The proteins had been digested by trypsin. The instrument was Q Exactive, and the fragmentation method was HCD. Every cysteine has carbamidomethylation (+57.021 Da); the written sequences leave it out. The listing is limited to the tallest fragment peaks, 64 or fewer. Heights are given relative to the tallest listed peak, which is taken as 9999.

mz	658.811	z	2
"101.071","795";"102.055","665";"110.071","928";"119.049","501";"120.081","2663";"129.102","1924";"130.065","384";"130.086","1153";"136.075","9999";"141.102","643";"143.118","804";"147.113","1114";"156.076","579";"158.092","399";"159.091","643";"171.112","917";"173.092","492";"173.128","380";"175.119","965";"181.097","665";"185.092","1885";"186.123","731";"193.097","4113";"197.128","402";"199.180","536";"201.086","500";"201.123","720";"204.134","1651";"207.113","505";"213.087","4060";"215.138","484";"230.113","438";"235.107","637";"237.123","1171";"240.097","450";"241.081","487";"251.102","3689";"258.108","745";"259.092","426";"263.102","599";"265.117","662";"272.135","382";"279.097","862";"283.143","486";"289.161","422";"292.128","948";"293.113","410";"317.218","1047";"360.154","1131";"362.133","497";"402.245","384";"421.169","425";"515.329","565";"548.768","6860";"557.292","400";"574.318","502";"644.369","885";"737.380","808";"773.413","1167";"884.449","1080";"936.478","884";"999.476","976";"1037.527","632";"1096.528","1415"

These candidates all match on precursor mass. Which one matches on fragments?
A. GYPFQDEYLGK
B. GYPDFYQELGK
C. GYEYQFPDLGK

Option: B; peptide: GYPDFYQELGK.

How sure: 0.99
Fragment annotation: 101.07 (immonium Q), 102.06 (immonium E), 120.08 (immonium F), 129.10 (y1-H2O), 130.09 (y1-NH3), 136.08 (immonium Y), 143.12 (int. LG-CO), 147.11 (y1), 171.11 (int. LG), 185.09 (int. PD-CO), 186.12 (y2-H2O), 193.10 (a2), 204.13 (y2), 213.09 (int. PD), 230.11 (int. QE-CO), 235.11 (int. DF-CO), 240.10 (int. QE-H2O), 258.11 (int. QE), 263.10 (int. DF), 292.13 (int. YQ), 317.22 (y3), 360.15 (int. PDF), 421.17 (int. YQE), 548.77 (y9++), 557.29 (y5-NH3), 574.32 (y5), 737.38 (y6), 884.45 (y7), 999.48 (y8), 1096.53 (y9)